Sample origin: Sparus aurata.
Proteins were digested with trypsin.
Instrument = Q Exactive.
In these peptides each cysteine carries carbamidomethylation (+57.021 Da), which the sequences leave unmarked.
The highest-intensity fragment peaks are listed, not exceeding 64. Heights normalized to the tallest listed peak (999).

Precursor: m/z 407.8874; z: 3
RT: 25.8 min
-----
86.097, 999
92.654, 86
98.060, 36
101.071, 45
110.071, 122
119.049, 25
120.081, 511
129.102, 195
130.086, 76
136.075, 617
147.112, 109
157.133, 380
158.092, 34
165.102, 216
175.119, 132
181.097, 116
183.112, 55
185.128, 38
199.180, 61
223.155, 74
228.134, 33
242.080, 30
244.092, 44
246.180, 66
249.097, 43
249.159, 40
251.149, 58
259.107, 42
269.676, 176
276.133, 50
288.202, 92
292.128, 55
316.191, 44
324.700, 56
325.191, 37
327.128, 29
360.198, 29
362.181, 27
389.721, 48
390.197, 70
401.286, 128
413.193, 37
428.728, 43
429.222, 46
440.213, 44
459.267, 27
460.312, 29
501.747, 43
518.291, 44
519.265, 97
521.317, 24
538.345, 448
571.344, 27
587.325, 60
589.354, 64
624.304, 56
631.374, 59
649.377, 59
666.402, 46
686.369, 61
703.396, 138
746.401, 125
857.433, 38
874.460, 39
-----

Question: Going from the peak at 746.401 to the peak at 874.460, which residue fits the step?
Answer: Gap of 128.059 observed, consistent with residue mass 128.059 for glutamine (Q).

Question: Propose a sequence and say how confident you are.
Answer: AIYQDLKNEK, 0.99

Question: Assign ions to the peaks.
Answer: immonium L/I (86.097) | immonium Y (136.075) | a2 (157.133) | y1-H2O (129.102) | y6 (746.401) | y1 (147.112) | y8²⁺ (519.265) | y1-NH3 (130.086) | y3 (390.197) | y5 (631.374) | int(YQ) (292.128) | y7-NH3²⁺ (429.222) | immonium Q (101.071) | int(QD) (244.092) | y4 (518.291) | y5²⁺ (316.191) | y7-H2O²⁺ (428.728) | y7 (874.460) | b2 (185.128) | y7-NH3 (857.433)

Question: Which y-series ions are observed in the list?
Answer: y1, y3, y4, y5, y6, y7 and y8.